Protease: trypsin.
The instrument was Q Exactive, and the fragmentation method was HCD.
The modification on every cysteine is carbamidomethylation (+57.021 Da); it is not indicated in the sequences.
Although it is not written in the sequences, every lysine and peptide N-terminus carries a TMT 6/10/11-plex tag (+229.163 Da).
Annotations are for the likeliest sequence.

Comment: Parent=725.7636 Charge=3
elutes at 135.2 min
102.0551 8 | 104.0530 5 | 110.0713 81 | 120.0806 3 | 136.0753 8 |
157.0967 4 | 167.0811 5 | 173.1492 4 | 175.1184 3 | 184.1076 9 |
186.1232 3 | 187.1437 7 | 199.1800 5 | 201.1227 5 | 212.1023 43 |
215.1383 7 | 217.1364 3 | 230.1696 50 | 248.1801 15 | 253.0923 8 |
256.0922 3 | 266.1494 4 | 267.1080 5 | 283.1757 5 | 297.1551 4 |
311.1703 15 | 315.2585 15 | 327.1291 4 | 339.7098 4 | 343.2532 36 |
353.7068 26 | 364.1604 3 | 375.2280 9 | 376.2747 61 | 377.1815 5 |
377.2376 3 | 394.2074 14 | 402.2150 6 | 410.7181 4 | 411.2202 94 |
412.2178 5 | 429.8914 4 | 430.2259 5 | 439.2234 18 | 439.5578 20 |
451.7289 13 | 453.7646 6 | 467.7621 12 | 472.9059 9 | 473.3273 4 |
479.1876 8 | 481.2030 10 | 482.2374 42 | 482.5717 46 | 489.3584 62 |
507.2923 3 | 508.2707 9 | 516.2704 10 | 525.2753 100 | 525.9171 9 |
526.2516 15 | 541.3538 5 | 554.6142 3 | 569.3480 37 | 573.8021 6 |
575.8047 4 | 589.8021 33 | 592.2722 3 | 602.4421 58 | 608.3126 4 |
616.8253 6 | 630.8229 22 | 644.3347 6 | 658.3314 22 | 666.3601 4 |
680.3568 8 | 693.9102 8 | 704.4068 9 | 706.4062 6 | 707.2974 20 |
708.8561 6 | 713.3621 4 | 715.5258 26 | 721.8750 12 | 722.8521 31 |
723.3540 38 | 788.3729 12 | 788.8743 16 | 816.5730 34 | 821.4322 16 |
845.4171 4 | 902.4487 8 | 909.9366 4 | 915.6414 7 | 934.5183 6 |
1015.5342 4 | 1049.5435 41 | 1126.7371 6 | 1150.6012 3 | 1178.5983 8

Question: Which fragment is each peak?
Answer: y1+ = 376.27, y2+ = 489.36, y3+ = 602.44, y4+ = 715.53, y5+ = 816.57, y6+ = 915.64, y8+ = 1126.74, b1+ = 343.25, b3+ = 569.35, b4+ = 706.41, b4++ = 353.71, b5+ = 821.43, b5++ = 411.22, b6+ = 934.52, b6++ = 467.76, b7+ = 1049.54, b7++ = 525.28, b8++ = 573.80, b9++ = 630.82, b10++ = 680.36, b5-H2O++ = 402.22, b7-H2O++ = 516.27, b11-H2O++ = 721.88, a1+ = 315.26, a3+ = 541.35, internal PN-CO = 184.11, internal TI-CO = 187.14, internal VT = 201.12, internal PN = 212.10, internal TI = 215.14, internal HD = 253.09, internal EH = 267.11, internal PNV = 311.17, internal DPN = 327.13, internal PEH = 364.16, internal PNVT = 412.22, internal PEHD = 479.19, internal HDLD = 481.20, internal PEHDL = 592.27, internal PEHDLD = 707.30, imm E = 102.06, imm H = 110.07, intact tag = 230.17

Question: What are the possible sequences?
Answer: IPEHDLDPNVTIILK
Assignment confidence: near certain, 99%
Other possibilities: none in contention

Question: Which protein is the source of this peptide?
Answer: Ribosome-binding protein 1 (Rrbp1, Q99PL5), residues 83 to 97.

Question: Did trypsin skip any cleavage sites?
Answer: It has none.

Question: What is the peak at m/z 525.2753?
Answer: The signal at m/z 525.2753 corresponds to b7++, namely the first 7 residues (IPEHDLD), charge 2+.

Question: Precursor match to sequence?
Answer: Using the theoretical m/z of 725.7645, one obtains an error of -1.2 ppm.